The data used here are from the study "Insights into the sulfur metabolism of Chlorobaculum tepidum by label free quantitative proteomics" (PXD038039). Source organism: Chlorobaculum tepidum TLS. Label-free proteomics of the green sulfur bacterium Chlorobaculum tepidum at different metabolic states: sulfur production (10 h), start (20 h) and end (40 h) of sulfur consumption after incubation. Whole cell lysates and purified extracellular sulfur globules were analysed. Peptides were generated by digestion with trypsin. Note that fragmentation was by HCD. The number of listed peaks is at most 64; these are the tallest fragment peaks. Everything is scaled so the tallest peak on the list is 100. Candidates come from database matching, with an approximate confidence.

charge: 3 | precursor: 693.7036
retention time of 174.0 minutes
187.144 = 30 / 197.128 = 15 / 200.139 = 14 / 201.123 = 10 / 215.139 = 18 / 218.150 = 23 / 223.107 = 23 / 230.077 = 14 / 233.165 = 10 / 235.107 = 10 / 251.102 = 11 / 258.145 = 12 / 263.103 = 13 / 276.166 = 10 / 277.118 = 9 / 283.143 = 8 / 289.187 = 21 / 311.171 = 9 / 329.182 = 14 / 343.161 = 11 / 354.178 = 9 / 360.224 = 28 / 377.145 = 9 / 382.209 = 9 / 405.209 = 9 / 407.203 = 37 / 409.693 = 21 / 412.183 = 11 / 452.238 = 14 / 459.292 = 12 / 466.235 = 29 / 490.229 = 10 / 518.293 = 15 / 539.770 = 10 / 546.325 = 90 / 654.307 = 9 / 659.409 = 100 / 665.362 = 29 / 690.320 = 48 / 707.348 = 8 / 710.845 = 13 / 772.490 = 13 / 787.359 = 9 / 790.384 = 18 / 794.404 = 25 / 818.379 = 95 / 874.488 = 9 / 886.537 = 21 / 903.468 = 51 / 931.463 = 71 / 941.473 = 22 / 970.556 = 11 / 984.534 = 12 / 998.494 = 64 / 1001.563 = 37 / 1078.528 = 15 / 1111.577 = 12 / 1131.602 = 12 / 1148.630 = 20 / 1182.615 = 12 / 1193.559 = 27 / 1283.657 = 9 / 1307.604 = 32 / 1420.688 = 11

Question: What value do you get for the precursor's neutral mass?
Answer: M = (m/z − 1.00728) × 3 = 2078.089 Da.

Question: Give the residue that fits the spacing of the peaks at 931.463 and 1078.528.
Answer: The two peaks differ by 147.065; this matches phenylalanine (F), residue mass 147.068.

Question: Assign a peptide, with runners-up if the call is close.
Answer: SYRPGEQLFDNLISVAAAK (99%)

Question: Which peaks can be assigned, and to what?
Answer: 218.150 is y2, 289.187 is y3, 360.224 is y4, 459.292 is y5, 546.325 is y6, 659.409 is y7, 772.490 is y8, 886.537 is y9, 1001.563 is y10, 1148.630 is y11, 251.102 is b2, 407.203 is b3, 690.320 is b6, 818.379 is b7, 409.693 is b7++, 931.463 is b8, 466.235 is b8++, 1078.528 is b9, 539.770 is b9++, 1193.559 is b10, 1307.604 is b11, 654.307 is b11++, 1420.688 is b12, 710.845 is b12++, 200.139 is y2-H2O, 201.123 is y2-NH3, 984.534 is y10-NH3, 1131.602 is y11-NH3, 223.107 is a2, 790.384 is a7, 903.468 is a8, 230.077 is int(DN), 235.107 is int(FD-CO), 258.145 is int(SVA), 263.103 is int(FD), 329.182 is int(SVAA), 343.161 is int(DNL), 377.145 is int(FDN), 412.183 is int(PGEQ), 490.229 is int(LFDN)